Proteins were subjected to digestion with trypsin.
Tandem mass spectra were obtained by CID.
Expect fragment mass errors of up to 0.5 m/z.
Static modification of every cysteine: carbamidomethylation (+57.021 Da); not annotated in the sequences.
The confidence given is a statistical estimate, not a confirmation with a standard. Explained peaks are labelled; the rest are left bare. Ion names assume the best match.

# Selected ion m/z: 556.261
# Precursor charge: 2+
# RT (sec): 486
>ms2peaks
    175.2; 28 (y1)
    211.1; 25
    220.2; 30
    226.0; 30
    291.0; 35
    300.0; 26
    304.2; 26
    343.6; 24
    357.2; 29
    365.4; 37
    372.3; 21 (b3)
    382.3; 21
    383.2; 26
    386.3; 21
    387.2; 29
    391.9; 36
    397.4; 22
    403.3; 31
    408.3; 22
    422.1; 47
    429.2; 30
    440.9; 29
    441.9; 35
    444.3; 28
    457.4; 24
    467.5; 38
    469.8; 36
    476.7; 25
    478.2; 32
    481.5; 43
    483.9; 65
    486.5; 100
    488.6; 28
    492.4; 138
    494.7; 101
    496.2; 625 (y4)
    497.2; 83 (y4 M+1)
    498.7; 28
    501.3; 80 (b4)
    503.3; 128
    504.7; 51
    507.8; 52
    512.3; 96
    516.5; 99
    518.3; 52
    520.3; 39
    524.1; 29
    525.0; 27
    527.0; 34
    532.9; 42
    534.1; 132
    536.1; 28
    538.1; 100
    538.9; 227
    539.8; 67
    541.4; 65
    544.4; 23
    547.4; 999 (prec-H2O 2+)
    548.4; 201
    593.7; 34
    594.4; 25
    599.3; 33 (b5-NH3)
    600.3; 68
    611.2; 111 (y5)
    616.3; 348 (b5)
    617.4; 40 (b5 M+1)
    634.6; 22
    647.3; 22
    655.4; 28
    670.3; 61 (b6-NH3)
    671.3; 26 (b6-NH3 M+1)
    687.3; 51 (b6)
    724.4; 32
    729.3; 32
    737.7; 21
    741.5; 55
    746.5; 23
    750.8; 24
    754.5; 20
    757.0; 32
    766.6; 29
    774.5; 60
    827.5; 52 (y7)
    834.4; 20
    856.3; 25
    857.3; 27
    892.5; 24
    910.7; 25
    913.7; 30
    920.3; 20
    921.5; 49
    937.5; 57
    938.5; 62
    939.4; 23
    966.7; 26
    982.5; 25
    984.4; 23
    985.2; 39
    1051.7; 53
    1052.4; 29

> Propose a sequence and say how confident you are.
#1 RQSEDASYR [almost certain, 99%]

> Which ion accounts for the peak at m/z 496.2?
m/z 496.2 is labelled y4, which refers to the last 4 residues (ASYR), charge 1+.

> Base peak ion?
m/z 547.4, ion prec-H2O 2+, the whole peptide after loss of water.

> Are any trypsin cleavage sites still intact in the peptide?
Cleavage did not occur after R1; the total is 1.